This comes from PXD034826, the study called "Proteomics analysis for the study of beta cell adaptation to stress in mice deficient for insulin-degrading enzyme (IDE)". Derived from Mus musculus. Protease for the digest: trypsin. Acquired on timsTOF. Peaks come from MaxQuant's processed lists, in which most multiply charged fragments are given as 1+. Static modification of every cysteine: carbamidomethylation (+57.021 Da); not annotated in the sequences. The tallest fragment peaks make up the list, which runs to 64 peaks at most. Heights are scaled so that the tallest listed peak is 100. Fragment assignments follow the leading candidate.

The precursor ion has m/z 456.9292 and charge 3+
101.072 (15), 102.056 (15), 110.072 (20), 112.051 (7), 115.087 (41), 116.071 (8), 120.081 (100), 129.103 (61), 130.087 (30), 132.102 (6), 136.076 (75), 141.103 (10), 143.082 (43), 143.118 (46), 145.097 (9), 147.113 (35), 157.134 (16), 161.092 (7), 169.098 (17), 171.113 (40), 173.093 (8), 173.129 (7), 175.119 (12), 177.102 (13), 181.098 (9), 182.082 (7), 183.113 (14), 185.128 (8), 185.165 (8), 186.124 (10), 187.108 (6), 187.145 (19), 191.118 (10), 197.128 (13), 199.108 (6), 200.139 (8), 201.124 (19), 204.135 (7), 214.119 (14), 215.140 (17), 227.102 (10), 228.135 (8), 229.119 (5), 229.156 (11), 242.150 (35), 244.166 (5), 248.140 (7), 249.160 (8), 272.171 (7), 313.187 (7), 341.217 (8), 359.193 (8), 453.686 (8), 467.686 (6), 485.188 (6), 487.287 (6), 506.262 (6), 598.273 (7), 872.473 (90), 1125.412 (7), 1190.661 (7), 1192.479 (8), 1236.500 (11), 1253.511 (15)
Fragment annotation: y1+ 147.113 | y7+ 872.473 | b2+ 143.082 | b3+ 214.119 | b4+ 313.187 | y1-H2O+ 129.103 | y1-NH3+ 130.087 | a2+ 115.087 | a3+ 186.124 | int(AAV) 242.150 | int(PEEE) 485.188 | int(PEEEL) 598.273 | immonium E 102.056
ID: AAAVALPEEELKK [strong, 90%]
Chemical formula: C61H105N15O20
Calculated monoisotopic mass: 1367.7660 Da
Bond coverage: 5 of 12
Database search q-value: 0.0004
Species: Mus musculus
Order taken from the database: A5-L6, P7-K12